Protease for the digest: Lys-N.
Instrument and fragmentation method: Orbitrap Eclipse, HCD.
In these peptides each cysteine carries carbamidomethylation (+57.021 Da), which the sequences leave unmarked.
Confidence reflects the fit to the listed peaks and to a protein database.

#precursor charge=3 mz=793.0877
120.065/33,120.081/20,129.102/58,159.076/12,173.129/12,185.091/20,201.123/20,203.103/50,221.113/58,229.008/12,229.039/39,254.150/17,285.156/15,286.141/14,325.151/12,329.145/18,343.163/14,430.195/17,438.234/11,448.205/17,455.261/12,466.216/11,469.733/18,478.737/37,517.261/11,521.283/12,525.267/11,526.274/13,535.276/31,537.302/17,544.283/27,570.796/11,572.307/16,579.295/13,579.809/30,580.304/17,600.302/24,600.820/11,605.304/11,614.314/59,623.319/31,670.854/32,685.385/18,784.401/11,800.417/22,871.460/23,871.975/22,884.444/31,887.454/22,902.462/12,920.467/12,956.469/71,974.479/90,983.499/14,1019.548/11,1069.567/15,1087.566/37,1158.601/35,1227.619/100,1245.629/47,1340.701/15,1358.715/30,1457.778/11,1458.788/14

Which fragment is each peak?
y1 at 120.065; y2 at 221.113; y5 at 466.216; y6 at 579.295; y10 at 920.467; y11 at 1019.548; b6 at 572.307; b7 at 685.385; b8 at 800.417; b9 at 887.454; b10 at 974.479; b11 at 1087.566; b11²⁺ at 544.283; b12 at 1158.601; b12²⁺ at 579.809; b13 at 1245.629; b13²⁺ at 623.319; b14 at 1358.715; b15 at 1457.778; b18²⁺ at 871.460; y2-H2O at 203.103; y5-H2O at 448.205; y10-H2O at 902.462; b10-H2O at 956.469; b10-H2O²⁺ at 478.737; b11-H2O at 1069.567; b11-H2O²⁺ at 535.276; b12-H2O²⁺ at 570.796; b13-H2O at 1227.619; b13-H2O²⁺ at 614.314; b14-H2O at 1340.701; b14-H2O²⁺ at 670.854; internal-AS at 159.076; internal-SL-CO at 173.129; internal-SL at 201.123; internal-GNL at 285.156; b15+i at 1458.788

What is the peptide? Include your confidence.
KALGSDLDSSLASLVGNLGISGTTT, very strong

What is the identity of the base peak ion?
The peak at m/z 1227.619 is b13-H2O: the first 13 residues (KALGSDLDSSLAS), charge 1+ after loss of water.

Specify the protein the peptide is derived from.
Clathrin coat assembly protein AP180 (SNAP91, O60641), residues 751 to 775.